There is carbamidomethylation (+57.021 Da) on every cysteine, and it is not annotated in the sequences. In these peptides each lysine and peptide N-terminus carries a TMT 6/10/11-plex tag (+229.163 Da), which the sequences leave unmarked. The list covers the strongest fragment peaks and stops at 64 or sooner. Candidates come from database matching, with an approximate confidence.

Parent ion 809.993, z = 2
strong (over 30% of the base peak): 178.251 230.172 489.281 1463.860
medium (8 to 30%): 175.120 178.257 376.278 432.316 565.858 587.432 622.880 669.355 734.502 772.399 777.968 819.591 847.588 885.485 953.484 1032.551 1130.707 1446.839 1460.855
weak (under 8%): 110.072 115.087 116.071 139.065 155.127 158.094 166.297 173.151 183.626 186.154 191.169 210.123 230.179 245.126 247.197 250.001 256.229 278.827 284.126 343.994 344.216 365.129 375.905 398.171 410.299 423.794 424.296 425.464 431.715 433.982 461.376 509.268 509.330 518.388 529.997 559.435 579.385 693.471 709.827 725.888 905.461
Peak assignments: 489.281: y5+, 230.172: intact tag, 587.432: b1+, 772.399: y8+, 734.502: b2+, 847.588: b3+, 819.591: a3+, 175.120: y1+, 1130.707: b6+, 622.880: b8++, 1032.551: y10+, 565.858: b6++, 885.485: y9+, 284.126: int. PAD, 245.126: y2-NH3+, 559.435: a1+, 398.171: int. PADGG, 158.094: y1-NH3+
Peptide matches:
1. KFIPADGGISR | very strong
Formula: C68[13C]8H125N17[15N]2O19; Bond coverage: 6 of 10; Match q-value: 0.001; Source protein: CO-methylating acetyl-CoA synthase (Dhaf_2797, B8FXA2); Species: Desulfitobacterium hafniense

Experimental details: The sample analysed here came from Desulfitobacterium hafniense DCB-2. The sample: strain: DCB-2; material: cells; extract: OFF-Gel peptide fraction; fraction: 12. Enzymatic digestion was performed using trypsin. Note that the data were acquired on Orbitrap Fusion Lumos with HCD fragmentation.